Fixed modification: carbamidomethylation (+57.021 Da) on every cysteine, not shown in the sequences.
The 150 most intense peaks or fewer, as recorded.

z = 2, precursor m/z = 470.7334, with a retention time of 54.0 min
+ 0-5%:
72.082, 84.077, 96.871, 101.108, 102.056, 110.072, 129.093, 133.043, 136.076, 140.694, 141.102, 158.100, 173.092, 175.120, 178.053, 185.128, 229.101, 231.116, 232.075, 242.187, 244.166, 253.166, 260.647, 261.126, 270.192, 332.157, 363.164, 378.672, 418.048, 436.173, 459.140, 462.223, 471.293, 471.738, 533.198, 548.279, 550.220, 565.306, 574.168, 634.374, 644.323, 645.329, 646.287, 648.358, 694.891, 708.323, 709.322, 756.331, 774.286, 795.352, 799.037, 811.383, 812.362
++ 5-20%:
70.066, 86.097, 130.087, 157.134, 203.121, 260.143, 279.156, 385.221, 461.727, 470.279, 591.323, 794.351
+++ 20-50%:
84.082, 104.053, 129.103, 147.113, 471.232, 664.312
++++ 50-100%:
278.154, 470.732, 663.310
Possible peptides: {"IRDYDMK": "98%"}
Formula: C40H65N11O13S; Precursor error: +4.1 ppm; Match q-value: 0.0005; Taxon: Saccharomyces cerevisiae; Precursor neutral mass: 939.452 Da
Fragment ions: 84.082 imm K-17, 86.097 imm L/I, 101.108 imm K, 104.053 imm M, 129.103 y1-18, 130.087 y1-17, 136.076 imm Y, 147.113 y1, 253.166 b2-17, 260.143 y2-18, 261.126 y2-17, 270.192 b2, 278.154 y2, 279.156 y2 iso1, 332.157 b5^2, 385.221 b3, 461.727 p-18^2, 462.223 p-17^2, 470.732 p^2, 471.232 p^2 iso1, 471.738 p^2 iso2, 548.279 b4, 646.287 b5-17, 663.310 b5, 664.312 b5 iso1, 794.351 b6, 795.352 b6 iso1

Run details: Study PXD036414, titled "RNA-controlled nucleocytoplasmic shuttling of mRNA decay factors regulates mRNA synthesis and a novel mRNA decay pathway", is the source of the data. Source organism: Saccharomyces cerevisiae. The sample: treatment: anti-FLAG pull-down (bait Xrn1-FLAG); extract: SDS-PAGE in-gel tryptic digest. The proteins underwent trypsin digestion. The mass spectrometer used was Q Exactive, with HCD as the fragmentation method.